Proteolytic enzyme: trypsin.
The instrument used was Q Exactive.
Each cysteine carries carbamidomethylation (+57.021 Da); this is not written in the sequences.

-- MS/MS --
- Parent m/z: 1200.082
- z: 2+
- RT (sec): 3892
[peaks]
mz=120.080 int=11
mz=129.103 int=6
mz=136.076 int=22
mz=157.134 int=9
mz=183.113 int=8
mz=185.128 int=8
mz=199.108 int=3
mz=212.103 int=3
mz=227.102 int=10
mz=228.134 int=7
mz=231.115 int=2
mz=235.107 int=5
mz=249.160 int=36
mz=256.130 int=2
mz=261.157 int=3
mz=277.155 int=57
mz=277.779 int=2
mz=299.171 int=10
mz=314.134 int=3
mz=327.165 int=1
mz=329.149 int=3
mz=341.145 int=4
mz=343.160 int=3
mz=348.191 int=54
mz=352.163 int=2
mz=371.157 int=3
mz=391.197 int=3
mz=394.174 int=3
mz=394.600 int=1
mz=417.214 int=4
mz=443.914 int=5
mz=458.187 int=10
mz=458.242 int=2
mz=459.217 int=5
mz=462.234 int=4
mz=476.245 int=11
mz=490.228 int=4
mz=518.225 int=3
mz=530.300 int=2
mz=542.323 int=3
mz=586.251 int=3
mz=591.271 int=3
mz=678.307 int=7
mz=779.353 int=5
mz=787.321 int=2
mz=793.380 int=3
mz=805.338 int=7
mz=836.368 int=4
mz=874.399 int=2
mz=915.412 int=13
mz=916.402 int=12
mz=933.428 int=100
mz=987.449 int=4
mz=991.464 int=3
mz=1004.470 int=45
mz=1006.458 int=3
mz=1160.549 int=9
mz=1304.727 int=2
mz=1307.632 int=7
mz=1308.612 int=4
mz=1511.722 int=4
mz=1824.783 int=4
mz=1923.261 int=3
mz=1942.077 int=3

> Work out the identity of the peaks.
y2 = 261.157, y4 = 476.245, y5 = 591.271, y6 = 678.307, y7 = 779.353, y8 = 836.368, y9 = 933.428, y10 = 1004.470, y12 = 1160.549, y13 = 1307.632, y15 = 1511.722, b2 = 277.155, b3 = 348.191, y1-H2O = 129.103, y4-H2O = 458.242, y4-NH3 = 459.217, y9-H2O = 915.412, y9-NH3 = 916.402, y10-NH3 = 987.449, a2 = 249.160, int(AI-CO) = 157.134, int(AI) = 185.128, int(PE-CO) = 199.108, int(NP) = 212.103, int(PE) = 227.102, int(IN) = 228.134, int(YA) = 235.107, int(PGT) = 256.130, int(AIN) = 299.171, int(PES) = 314.134, int(APGT) = 327.165, int(NPE) = 341.145, int(PGTS) = 343.160, int(GFF) = 352.163, int(PESG) = 371.157, int(PGTSD) = 458.187, int(YAIN) = 462.234, int(PESGF) = 518.225, int(PGTSDQ) = 586.251, immonium F = 120.080, immonium Y = 136.076

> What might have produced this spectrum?
LYAINPESGFFGVAPGTSDQSNK, 99%

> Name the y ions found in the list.
y2, y4, y5, y6, y7, y8, y9, y10, y12, y13 and y15.

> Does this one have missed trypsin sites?
Count: 0.